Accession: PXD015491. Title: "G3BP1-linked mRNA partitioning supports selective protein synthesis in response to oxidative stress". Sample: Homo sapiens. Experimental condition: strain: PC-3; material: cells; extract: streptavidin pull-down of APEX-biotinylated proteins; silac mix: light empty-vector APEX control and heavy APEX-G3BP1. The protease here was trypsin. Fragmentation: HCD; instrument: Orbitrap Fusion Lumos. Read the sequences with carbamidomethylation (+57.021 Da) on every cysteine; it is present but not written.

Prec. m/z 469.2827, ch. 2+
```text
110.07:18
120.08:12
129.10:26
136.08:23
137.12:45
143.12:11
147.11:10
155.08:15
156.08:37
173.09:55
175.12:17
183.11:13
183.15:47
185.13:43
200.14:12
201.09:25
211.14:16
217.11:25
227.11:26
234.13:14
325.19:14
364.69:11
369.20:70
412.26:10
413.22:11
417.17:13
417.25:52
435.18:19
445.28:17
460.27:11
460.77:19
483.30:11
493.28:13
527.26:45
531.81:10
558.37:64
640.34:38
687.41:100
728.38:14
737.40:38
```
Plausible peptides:
  NK[+8.0142]EIFLR[+10.0083] (0.99)
Mods: a heavy SILAC label on K2 and a heavy SILAC label on R7
Molecular formula: C30[13C]12H70N6[15N]6O11
Monoisotopic mass: 936.5512 Da
Precursor mass error: -0.3 ppm
Explained intensity: 27%
Order not shown by the fragments: F5-L6
Peak identities:
* 185.13 = y1
* 445.28 = y3
* 558.37 = y4
* 687.41 = y5
* 412.26 = y6(2+)
* 234.13 = b2-NH3
* 460.27 = parent-H2O(2+)
* 460.77 = parent-NH3(2+)
* 120.08 = immonium F